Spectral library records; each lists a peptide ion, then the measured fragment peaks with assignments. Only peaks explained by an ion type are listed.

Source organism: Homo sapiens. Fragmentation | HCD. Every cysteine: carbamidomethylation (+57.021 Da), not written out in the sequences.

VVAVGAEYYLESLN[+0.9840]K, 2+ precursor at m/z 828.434
129.1028 9 y(1)-H2O
136.0763 25 imm(Y)
143.1185 21 internal VA-CO
147.1133 12 y(1)
171.1134 13 internal VA
171.1498 68 a(2)
199.1449 100 b(2)
228.1352 13 internal AVG
258.1095 10 internal GAE
262.1408 8 y(2)
270.1824 80 b(3)
299.1723 9 internal AVGA
312.1573 10 internal LES-H2O
327.2044 10 internal VAVG
330.1678 7 internal LES
357.1784 9 internal VGAE
462.2573 31 y(4)
591.3049 21 y(5)
704.3879 16 y(6)
867.4518 21 y(7)
1030.5125 19 y(8)
1159.5552 11 y(9)
1230.5886 7 y(10)
1287.6157 38 y(11)
1386.6825 7 y(12)
1457.7188 10 y(13)
Match confidence: confident, 99%

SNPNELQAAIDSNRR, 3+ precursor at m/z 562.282
175.1182 44 y(1)
185.0557 4 b(2)-NH3
202.0815 12 b(2)
212.1021 22 internal NP
242.1497 5 internal LQ
244.0935 8 internal NE
256.1648 12 internal AAI
266.6502 9 y(4)²⁺
341.1442 24 internal PNE
451.7412 21 y(8)²⁺
506.7695 6 y(9)-H2O²⁺
507.2578 21 y(9)-NH3²⁺
515.7722 32 y(9)²⁺
532.2938 26 y(4)
572.3151 35 y(10)²⁺
627.8317 8 y(11)-H2O²⁺
636.8369 36 y(11)²⁺
685.3389 10 y(12)-NH3²⁺
693.8569 74 y(12)²⁺
742.3801 100 y(13)²⁺
Match confidence: confident, 99%

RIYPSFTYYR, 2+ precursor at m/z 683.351
112.0872 16 imm(R-NH3)
120.0809 22 imm(F)
136.0756 100 imm(Y)
157.1084 28 y(1)-H2O
158.0922 26 y(1)-NH3
175.1188 93 y(1)
233.1278 35 internal YP-CO
253.1655 21 b(2)-NH3
261.1231 15 internal YP
321.1552 31 y(2)-NH3
433.2573 17 b(3)
674.8378 84 precursor-NH3²⁺
847.4446 25 b(7)-H2O
865.4579 33 b(7)
933.4459 64 y(7)
1000.5207 26 a(8)
1028.5203 32 b(8)
1096.5033 43 y(8)
1163.5856 33 a(9)
1191.5674 16 b(9)
1209.5988 46 y(9)
Match confidence: confident, 99%